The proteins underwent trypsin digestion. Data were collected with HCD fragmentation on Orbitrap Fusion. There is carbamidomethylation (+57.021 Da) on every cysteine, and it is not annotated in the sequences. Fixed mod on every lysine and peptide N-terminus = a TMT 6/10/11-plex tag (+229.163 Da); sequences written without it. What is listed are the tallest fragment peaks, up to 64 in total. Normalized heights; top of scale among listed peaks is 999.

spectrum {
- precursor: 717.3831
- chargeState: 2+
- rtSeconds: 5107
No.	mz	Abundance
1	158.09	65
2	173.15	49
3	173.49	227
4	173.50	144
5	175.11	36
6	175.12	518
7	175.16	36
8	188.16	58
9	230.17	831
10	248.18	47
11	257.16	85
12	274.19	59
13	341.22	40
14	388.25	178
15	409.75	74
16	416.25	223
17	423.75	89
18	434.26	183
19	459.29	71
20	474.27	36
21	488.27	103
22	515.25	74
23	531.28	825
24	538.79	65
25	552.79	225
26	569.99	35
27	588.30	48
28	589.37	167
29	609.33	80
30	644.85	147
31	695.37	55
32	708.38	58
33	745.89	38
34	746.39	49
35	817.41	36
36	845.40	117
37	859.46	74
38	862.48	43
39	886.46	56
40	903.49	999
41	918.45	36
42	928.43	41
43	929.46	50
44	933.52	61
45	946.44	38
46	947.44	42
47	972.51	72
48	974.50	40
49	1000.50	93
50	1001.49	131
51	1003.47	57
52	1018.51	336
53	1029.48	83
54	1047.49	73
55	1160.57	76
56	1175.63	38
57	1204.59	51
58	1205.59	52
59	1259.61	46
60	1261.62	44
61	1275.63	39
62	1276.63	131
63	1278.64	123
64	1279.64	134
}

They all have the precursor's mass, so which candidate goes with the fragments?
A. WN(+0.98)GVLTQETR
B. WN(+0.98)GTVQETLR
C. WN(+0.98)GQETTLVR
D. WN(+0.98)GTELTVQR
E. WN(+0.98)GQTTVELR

Answer C: WN(+0.98)GQETTLVR.

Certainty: 99%
Peak assignments: y1-NH3 = 158.09; y1 = 175.12; cleaved tag = 230.17; y2-NH3 = 257.16; y2 = 274.19; a1 = 388.25; b1 = 416.25; b2 = 531.28; b3 = 588.30; y5 = 589.37; precursor-H2O++ = 708.38; a5 = 817.41; b5 = 845.40; y8-NH3 = 886.46; y8 = 903.49; a6 = 918.45; b6-H2O = 928.43; b6 = 946.44; b6 M+1 = 947.44; y9-H2O = 1000.50; y9-NH3 = 1001.49; y9 = 1018.51; b7-H2O = 1029.48; b7 = 1047.49; b8 = 1160.57